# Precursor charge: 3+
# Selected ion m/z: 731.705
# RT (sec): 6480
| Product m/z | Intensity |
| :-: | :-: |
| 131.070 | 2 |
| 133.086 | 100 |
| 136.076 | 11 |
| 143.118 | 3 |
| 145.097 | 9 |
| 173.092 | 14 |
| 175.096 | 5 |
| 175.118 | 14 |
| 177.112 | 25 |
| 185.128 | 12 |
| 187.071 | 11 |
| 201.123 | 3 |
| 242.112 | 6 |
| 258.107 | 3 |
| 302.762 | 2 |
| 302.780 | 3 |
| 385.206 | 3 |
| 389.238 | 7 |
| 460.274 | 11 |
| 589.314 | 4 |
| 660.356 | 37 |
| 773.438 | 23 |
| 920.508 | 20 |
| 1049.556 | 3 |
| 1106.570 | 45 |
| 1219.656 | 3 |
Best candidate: TASISAADEQIGEFIAEALEK [0.99]
Mods: none; Calculated mass: 2192.0849 Da; Share of listed intensity explained: 56%; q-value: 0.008; Observed mass: 2192.093 Da; Specificity: one end was not made by the enzyme
Peaks accounted for: 145.097 [a2], 173.092 [b2], 185.128 [int. IA], 187.071 [int. AD], 201.123 [int. SI], 242.112 [b3-H2O], 258.107 [int. EQ], 385.206 [int. IAEA], 389.238 [y3], 460.274 [y4], 589.314 [y5], 660.356 [y6], 773.438 [y7], 920.508 [y8], 1049.556 [y9], 1106.570 [y10], 1219.656 [y11]

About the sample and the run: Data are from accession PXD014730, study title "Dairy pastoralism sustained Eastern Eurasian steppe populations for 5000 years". Enzyme used for proteolysis: trypsin. Data acquired on Q Exactive.